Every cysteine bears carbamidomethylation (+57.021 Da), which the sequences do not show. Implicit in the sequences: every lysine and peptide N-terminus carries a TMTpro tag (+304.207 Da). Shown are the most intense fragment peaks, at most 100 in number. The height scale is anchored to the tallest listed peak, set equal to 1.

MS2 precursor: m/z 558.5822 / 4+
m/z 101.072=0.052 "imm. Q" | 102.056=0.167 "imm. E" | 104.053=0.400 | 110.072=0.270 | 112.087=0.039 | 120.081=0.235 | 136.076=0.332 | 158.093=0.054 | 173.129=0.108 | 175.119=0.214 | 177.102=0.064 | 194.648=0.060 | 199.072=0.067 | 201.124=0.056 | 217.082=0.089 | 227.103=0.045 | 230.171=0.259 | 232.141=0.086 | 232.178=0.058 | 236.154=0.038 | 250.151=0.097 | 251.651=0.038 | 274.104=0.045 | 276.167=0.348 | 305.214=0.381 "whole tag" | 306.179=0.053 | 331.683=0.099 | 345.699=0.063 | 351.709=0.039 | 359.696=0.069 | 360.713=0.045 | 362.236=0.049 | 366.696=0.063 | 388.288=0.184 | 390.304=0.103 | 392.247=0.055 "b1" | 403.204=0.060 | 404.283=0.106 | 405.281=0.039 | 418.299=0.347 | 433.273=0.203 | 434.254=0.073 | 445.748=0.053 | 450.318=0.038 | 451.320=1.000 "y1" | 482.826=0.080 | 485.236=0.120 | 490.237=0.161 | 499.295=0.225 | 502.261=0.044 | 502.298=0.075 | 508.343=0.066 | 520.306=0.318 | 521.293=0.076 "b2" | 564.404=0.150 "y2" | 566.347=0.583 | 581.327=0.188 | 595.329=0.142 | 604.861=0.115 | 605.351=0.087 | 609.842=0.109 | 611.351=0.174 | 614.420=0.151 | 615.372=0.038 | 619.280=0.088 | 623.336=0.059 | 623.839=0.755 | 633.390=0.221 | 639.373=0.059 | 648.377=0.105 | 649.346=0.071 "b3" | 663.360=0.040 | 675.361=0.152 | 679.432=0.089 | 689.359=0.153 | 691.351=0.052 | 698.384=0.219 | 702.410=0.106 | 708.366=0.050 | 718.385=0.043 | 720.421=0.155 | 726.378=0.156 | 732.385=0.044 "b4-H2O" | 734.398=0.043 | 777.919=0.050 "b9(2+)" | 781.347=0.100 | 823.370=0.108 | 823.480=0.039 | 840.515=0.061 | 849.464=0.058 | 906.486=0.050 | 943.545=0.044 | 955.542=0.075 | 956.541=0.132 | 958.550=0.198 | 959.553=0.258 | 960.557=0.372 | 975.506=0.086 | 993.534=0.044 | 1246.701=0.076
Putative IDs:
1. SEQTAEGKDIIK 90%
Modified residues: only the fixed ones
Elemental formula: C79[13C]21H170N18[15N]6O31
Cleavages seen: 6 of 11
Probably co-isolated: QSLSEGSLDK [z=3] - 520.306 (b2), 566.347 (y2), 633.390 (b3), 679.432 (y3), 720.421 (b4), 823.480 (y5), 849.464 (b5), 906.486 (b6)

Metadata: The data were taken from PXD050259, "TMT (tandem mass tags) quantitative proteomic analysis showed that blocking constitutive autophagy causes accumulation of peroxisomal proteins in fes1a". Organism: Arabidopsis thaliana. The sample: material: seedlings; medium: MS solid medium. Digestion: trypsin. The measurements used Q Exactive HF as the mass spectrometer and HCD for fragmentation.